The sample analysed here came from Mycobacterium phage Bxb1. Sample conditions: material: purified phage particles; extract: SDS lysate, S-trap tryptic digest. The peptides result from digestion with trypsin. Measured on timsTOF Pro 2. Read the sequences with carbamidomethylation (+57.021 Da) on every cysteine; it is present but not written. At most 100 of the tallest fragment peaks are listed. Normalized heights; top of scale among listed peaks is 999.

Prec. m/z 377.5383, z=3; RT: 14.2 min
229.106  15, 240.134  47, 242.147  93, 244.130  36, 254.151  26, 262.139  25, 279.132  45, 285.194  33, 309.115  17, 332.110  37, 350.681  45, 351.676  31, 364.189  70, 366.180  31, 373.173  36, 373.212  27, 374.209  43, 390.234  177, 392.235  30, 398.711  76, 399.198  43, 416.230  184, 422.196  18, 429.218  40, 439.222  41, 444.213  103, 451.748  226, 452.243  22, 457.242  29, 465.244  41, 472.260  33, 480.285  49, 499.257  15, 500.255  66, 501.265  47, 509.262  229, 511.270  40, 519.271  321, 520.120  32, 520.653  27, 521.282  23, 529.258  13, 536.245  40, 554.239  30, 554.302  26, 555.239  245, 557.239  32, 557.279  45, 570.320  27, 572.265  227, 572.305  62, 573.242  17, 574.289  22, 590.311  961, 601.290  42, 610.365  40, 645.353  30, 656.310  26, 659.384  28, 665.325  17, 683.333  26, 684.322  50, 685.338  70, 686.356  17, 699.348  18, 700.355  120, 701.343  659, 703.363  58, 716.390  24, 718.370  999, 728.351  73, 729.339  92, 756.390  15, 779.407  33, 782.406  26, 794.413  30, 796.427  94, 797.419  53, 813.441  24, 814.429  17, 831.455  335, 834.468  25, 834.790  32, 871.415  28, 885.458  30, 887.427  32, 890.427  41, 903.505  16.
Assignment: IDALQAEKDK
Posterior probability: 99%
PTMs: none
Chemical formula: C48H83N13O18
Monoisotopic mass: 1129.5979 Da
Precursor mass error: -4.3 ppm
Intensity explained: 63%
Protein match: Tapemeasure protein (22, Q9B099)
Organism: Mycobacterium phage
Order taken from the database: D9-K10
Assigned peaks: internal-LQ = 242.147; y2-H2O = 244.130; y2 = 262.139; y6-H2O++ = 350.681; internal-EKD = 373.173; y3 = 390.234; y7++ = 416.230; y8++ = 451.748; internal-QAEK = 457.242; y9-H2O++ = 500.255; y4-H2O = 501.265; y9++ = 509.262; y4 = 519.271; y5-H2O = 572.305; y5 = 590.311; y6-H2O = 700.355; y6-NH3 = 701.343; y6 = 718.370; y7-H2O = 813.441; y7-NH3 = 814.429; y7 = 831.455; y8-NH3 = 885.458